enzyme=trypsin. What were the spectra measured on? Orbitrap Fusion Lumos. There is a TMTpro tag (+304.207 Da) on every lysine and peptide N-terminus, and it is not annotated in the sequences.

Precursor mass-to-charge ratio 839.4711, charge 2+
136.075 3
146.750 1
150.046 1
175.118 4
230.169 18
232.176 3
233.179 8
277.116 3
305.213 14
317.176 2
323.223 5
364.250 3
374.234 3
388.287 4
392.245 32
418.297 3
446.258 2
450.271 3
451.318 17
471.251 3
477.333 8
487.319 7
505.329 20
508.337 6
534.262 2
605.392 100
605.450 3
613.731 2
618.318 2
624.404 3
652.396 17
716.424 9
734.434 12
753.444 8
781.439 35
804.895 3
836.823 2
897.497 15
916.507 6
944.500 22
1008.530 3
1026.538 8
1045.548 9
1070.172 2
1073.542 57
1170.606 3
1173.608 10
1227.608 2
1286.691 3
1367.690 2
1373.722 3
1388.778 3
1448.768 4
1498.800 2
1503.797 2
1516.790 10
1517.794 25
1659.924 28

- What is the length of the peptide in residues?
  9 amino acid residues.

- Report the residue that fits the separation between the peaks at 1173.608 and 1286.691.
  Difference 113.083, in line with leucine or isoleucine (L/I) (residue mass 113.084).

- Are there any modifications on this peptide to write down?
  Negative.

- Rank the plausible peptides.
    SIFEYEPGK: 99%

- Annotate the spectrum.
  605.392 → y3
1073.542 → b6
781.439 → b4
392.245 → b1
944.500 → b5
505.329 → b2
652.396 → b3
451.318 → y1
897.497 → y5
305.213 → intact tag
734.434 → y4
1173.608 → y7
716.424 → y4-H2O
1045.548 → a6
477.333 → a2
753.444 → a4
1026.538 → y6
487.319 → b2-H2O
916.507 → a5
508.337 → y2
624.404 → a3
1008.530 → y6-H2O
364.250 → a1
1286.691 → y8
277.116 → int. FE
1170.606 → b7
136.075 → imm(Y)
1227.608 → b8

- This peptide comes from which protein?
  Sorbin and SH3 domain-containing protein 2 (Sorbs2, Q3UTJ2), residues 291 to 299.

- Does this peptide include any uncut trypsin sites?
  None were missed.

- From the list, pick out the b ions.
  b1, b2, b3, b4, b5, b6, b7 and b8.

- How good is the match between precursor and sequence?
  By calculation the m/z is 839.4708, which means an error of +0.3 ppm.